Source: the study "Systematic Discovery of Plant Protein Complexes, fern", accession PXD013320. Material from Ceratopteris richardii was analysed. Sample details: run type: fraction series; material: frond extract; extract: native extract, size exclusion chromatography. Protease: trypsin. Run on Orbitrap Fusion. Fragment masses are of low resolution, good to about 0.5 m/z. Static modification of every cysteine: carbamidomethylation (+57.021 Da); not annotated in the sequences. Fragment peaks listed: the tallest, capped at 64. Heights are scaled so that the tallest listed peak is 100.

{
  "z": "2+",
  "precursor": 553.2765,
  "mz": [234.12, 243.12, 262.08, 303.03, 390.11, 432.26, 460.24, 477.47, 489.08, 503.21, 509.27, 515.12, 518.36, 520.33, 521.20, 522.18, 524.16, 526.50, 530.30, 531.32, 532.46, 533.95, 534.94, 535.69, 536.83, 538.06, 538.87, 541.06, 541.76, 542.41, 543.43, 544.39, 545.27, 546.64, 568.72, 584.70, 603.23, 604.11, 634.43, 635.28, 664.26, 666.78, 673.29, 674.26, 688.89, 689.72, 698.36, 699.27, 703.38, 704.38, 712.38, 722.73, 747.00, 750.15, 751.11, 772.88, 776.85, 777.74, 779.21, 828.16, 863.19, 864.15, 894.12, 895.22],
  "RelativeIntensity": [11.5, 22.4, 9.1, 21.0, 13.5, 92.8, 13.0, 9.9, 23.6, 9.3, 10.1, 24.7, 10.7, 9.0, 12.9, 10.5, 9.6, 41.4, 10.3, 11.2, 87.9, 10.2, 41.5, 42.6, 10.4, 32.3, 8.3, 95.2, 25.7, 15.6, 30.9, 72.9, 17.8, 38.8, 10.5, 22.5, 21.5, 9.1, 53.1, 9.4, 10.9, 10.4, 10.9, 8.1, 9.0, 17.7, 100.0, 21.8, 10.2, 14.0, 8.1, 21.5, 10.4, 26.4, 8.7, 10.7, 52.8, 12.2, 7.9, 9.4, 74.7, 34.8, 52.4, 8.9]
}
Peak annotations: 243.12 b2 | 303.03 y3 | 432.26 y7++ | 489.08 y4 | 503.21 b4 | 544.39 p-H2O++ | 603.23 y5 | 604.11 y5 isotope | 750.15 y6 | 751.11 y6 isotope | 863.19 y7 | 864.15 y7 isotope
Leading candidate: LELM[Oxidation]NWGAR 0.95
Elemental formula: C48H76N14O14S | Calculated monoisotopic mass: 1104.5386 Da | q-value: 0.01 | Neutral mass: 1104.538 Da | Order taken from the database: L1-E2, G7-R9